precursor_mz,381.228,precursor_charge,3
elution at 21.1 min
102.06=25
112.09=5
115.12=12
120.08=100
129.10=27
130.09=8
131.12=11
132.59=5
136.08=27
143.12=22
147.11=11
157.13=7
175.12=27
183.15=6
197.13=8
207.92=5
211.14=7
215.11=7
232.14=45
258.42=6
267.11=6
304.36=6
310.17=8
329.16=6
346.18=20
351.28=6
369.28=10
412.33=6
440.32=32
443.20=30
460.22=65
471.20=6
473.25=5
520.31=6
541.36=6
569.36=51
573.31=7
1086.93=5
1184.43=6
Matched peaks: 102.06 (immonium E) | 112.09 (immonium R-NH3) | 115.12 (a1) | 175.12 (y1) | 215.11 (y2-NH3) | 232.14 (y2) | 329.16 (y3-NH3) | 346.18 (y3) | 351.28 (b3-H2O) | 369.28 (b3) | 412.33 (a4) | 440.32 (b4) | 443.20 (y4-NH3) | 460.22 (y4) | 569.36 (b5) | 573.31 (y5)
Potential peptides:
1. K(+14.02)LLAEINNGR, probability 85%
Modifications: methylation on K1
Monoisotopic mass: 1140.6615 Da
Matched intensity: 54%
Bond coverage: 7 of 9
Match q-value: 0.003
Precursor neutral mass: 1140.662 Da

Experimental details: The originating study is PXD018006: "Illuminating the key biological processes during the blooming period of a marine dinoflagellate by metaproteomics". The sample was taken from Prorocentrum donghaiense. The sample: material: cells (field phytoplankton); setting: coastal sea, dinoflagellate bloom area; extract: tryptic peptides, high-pH reversed-phase fraction. Digestion of the proteins employed trypsin. Spectra from Q Exactive HF, fragmentation method HCD.